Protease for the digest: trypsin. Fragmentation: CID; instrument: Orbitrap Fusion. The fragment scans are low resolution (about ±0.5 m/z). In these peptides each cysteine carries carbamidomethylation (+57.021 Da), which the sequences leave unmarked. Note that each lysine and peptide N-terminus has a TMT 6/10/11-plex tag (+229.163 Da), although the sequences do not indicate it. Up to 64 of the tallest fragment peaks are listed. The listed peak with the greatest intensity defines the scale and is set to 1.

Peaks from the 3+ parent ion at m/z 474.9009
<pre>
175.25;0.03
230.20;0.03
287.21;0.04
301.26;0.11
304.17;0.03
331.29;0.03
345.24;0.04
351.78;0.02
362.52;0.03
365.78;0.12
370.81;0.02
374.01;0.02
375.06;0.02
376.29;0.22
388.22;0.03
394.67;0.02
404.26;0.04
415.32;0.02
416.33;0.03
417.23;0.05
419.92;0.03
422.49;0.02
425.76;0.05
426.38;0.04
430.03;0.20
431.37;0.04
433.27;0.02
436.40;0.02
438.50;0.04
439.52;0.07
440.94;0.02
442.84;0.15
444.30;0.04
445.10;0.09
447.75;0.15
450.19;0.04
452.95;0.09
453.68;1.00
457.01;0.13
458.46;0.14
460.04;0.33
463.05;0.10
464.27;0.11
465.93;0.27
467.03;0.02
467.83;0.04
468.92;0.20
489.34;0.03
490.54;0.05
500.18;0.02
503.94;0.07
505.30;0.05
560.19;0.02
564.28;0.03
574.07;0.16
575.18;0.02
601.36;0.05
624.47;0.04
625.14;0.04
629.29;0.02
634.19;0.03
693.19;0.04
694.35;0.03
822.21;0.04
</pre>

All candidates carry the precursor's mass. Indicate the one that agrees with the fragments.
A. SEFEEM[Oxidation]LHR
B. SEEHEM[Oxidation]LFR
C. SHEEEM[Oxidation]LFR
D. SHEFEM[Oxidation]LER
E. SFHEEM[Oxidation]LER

Candidate E, SFHEEM[Oxidation]LER.

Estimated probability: 99%
Fragment assignments:
precursor-H2O³⁺	468.92
b5²⁺	430.03
b4²⁺	365.78
b3²⁺	301.26
b2	464.27
b3	601.36
y3	417.23
y5	693.19
y4	564.28
y2	304.17
y1	175.25